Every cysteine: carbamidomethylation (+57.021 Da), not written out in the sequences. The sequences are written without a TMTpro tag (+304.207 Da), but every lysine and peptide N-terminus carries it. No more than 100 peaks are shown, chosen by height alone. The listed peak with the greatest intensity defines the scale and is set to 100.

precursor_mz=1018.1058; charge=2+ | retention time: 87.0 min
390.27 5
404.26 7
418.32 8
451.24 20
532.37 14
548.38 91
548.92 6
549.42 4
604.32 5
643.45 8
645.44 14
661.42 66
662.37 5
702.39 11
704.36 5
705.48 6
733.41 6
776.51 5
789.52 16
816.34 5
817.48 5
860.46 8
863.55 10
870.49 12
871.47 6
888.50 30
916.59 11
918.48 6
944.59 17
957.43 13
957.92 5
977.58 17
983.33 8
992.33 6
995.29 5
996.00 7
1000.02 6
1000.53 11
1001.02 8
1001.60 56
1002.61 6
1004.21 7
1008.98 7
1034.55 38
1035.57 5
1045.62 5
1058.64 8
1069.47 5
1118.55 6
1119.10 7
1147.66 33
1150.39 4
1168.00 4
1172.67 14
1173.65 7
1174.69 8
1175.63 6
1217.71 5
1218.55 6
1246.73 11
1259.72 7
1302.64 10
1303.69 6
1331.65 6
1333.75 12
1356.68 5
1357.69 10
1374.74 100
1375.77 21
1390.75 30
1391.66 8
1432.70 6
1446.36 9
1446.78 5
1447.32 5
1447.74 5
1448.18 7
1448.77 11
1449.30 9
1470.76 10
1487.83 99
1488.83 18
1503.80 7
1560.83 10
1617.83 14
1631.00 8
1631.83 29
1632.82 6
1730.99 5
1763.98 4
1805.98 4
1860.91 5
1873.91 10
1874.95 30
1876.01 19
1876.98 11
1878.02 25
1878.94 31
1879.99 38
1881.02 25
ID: LNLGSVIGNSDLPK (99%)
Modifications: only the fixed ones
Formula: C78[13C]14H157N19[15N]4O27
Mass error: +0.0 ppm
Share of listed intensity explained: 60%
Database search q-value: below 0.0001
Protein match: Alkyl hydroperoxide reductase AhpD (ahpD, A0A291QFF7)
Location: 19-32
Taxon: Streptomyces formicae
Measured neutral mass: 2034.197 Da
Peak labels:
mz,ion
451.24,y1
548.38,y2
661.42,y3
776.51,y4
863.55,y5
977.58,y6
1034.55,y7
1147.66,y8
1246.73,y9
1333.75,y10
1390.75,y11
1503.80,y12
1617.83,y13
418.32,b1
532.37,b2
645.44,b3
702.39,b4
789.52,b5
888.50,b6
1001.60,b7
1058.64,b8
1172.67,b9
1259.72,b10
1374.74,b11
1487.83,b12
643.45,y3-H2O
870.49,b6-H2O
1356.68,b11-H2O
1357.69,b11-NH3
1470.76,b12-NH3
390.27,a1
860.46,a6
662.37,y3 isotope
1002.61,b7 isotope
1035.57,y7 isotope
1173.65,b9 isotope
1375.77,b11 isotope
1391.66,y11 isotope
1488.83,b12 isotope

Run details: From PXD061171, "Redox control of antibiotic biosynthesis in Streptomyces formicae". The sample derives from Streptomyces formicae. Experimental condition: material: whole-cell biomass; medium: SFM agar; time: 5 days growth. Proteolysis was carried out with trypsin. Fragmentation by CID; spectra measured on Orbitrap Eclipse. Fragment masses are of low resolution, good to about 0.5 m/z.